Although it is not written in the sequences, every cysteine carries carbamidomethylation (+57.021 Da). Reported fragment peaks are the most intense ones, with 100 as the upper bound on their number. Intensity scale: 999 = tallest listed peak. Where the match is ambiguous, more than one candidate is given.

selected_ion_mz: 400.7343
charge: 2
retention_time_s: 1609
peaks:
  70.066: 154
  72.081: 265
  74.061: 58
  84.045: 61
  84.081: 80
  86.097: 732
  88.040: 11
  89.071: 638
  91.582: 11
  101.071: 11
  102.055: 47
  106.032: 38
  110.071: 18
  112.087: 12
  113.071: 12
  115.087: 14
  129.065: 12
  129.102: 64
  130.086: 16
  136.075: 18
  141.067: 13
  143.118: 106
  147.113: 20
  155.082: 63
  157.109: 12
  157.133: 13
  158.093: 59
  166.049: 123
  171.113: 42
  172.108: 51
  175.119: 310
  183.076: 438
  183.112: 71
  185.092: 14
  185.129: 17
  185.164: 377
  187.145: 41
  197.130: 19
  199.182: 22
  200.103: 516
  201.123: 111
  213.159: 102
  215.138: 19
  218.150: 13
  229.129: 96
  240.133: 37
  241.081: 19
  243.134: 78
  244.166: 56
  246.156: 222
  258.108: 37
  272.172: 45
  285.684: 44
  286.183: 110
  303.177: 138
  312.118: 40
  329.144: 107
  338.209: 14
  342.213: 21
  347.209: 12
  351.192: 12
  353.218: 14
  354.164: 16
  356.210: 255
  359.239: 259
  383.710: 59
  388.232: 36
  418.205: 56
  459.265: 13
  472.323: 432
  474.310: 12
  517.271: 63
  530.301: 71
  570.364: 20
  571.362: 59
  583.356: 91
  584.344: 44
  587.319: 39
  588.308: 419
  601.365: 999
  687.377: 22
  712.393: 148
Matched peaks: 175.119 (y1); 246.156 (y2); 303.177 (y3); 418.205 (y4); 517.271 (y5); 588.308 (y6); 687.377 (y7); 213.159 (b2); 157.109 (y1-H2O); 158.093 (y1-NH3); 229.129 (y2-NH3); 185.164 (a2); 72.081 (V immonium); 86.097 (L/I immonium); 88.040 (D immonium); 112.087 (R-NH3 immonium)
Proposed sequence: LVAVDGAR (prob. 99%)
Mods: none
Chemical formula: C34H61N11O11
Backbone bonds with an ion: 7 of 7
From protein: DNA topoisomerase 1 (topA, A0A9R0P769)
Location: 242-249
Observed mass: 799.454 Da
Stretches of unproven order: none
Likely also present: AQELIAR, 2+, precursor 400.73. Ions: 200.103 (b2); 329.144 (b3); 359.239 (y3); 472.323 (y4); 601.365 (y5)

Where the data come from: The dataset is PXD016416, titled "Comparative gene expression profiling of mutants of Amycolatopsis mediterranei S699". The analysed material came from Amycolatopsis mediterranei S699. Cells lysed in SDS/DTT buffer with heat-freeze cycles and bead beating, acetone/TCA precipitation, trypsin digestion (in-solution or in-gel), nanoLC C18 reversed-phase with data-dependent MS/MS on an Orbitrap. Conditions of this sample: material: cells. Digestion protease: trypsin. The experiment used Q Exactive as its mass spectrometer.